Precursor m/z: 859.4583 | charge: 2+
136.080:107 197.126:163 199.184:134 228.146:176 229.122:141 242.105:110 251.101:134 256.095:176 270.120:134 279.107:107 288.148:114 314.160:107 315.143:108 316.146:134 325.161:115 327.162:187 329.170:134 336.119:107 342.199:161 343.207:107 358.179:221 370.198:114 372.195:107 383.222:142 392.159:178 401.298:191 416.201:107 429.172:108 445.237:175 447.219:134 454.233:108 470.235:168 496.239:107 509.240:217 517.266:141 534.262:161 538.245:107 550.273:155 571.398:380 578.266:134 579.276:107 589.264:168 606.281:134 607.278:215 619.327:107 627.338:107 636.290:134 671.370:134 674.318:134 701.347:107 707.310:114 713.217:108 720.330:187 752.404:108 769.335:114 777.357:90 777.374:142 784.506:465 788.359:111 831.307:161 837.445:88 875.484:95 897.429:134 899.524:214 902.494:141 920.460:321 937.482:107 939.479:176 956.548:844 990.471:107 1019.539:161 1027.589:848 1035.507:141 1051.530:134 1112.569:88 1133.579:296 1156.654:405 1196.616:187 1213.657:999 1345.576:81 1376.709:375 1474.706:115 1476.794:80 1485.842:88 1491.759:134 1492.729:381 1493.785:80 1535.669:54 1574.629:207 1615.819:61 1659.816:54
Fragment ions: 571.40: y5+, 784.51: y7+, 899.52: y8+, 956.55: y9+, 1027.59: y10+, 1156.65: y11+, 1213.66: y12+, 1376.71: y13+, 1491.76: y14+, 342.20: b3+, 1196.62: y12-NH3+, 1474.71: y14-NH3+, 199.18: a2+, 336.12: DYG internal
Best hit: ILDYGEAGDNVGLLLR
How sure: 0.99
Chemical formula: C76H124N20O25
Mass error: -1.5 ppm
Matched intensity: 34%
Bond coverage: 9 of 15
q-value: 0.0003

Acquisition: The proteins had been digested by trypsin. These spectra were measured on TripleTOF 5600.